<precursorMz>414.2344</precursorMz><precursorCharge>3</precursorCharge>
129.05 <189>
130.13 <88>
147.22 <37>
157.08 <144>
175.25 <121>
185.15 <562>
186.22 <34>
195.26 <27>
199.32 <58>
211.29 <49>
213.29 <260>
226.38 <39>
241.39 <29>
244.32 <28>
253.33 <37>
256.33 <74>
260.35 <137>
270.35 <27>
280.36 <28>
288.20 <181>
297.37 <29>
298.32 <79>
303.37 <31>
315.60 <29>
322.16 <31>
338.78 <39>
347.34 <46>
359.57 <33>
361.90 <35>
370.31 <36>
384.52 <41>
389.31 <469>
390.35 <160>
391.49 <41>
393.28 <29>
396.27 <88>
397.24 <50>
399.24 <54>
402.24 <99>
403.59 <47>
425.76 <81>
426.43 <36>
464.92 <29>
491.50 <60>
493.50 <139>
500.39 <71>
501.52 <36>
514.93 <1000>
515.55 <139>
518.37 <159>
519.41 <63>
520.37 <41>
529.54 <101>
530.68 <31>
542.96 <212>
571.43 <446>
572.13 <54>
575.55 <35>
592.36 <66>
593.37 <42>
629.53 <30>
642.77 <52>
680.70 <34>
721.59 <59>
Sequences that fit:
* VLGNPKNEELK, probability 99%
Modified residues: none
Chemical formula: C54H93N15O18
Calculated mass: 1239.6823 Da
Explained intensity: 51%
Bonds covered: 7 of 10
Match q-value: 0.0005
Neutral mass: 1239.681 Da
Residues whose order the peaks leave open: N4-N7
Peak assignments: 514.93 [y9++]; 185.15 [a2]; 389.31 [y3]; 571.43 [y10++]; 213.29 [b2]; 390.35 [y3 isotope]; 518.37 [y4]; 260.35 [y2]; 500.39 [y4-H2O]; 519.41 [y4 isotope]; 147.22 [y1]; 270.35 [b3]

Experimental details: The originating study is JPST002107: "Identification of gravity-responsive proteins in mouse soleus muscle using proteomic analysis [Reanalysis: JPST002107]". Sampled organism(s): Mus musculus. Digestion enzyme: trypsin. MS2 spectra: CID, acquired on LTQ Orbitrap Elite. The fragment scans are low resolution (about ±0.5 m/z).